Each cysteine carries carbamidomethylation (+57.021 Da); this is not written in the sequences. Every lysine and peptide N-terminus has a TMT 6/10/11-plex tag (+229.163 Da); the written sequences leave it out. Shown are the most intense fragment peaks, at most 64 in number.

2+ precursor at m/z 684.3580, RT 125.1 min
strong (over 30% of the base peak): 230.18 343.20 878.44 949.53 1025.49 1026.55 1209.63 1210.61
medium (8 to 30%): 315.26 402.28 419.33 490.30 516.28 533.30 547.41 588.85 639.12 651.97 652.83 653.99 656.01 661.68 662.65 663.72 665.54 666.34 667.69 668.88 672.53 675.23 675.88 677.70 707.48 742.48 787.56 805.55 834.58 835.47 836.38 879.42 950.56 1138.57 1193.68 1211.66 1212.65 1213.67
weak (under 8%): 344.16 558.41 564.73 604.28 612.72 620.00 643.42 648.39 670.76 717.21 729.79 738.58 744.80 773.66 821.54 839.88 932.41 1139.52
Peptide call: IFGCQNPFR, 0.99
Modified residues: only the fixed ones
Chemical formula: C59[13C]4H95N16[15N]O15S
Theoretical neutral mass: 1366.7019 Da
Explained intensity: 48%
Neutral mass: 1366.701 Da
Order not shown by the fragments: P7-F8
Assigned peaks: a1 (315.26) | b1 (343.20) | y3-NH3 (402.28) | y3 (419.33) | b2 (490.30) | y4-NH3 (516.28) | y4 (533.30) | b3 (547.41) | y5-H2O (643.42) | precursor-H2O^2+ (675.23) | b4 (707.48) | y6 (821.54) | b5 (835.47) | b5 isotope (836.38) | y7 (878.44) | y7 isotope (879.42) | b6-NH3 (932.41) | b6 (949.53) | b6 isotope (950.56) | y8 (1025.49) | y8 isotope (1026.55) | b8 (1193.68)

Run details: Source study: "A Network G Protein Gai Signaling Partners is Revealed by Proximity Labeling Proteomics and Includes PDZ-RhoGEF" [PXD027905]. The origin of the sample is Homo sapiens. The peptides come from proteins digested with trypsin. Spectra were acquired by CID fragmentation; the instrument was Orbitrap Fusion. Fragment masses are of low resolution, good to about 0.5 m/z.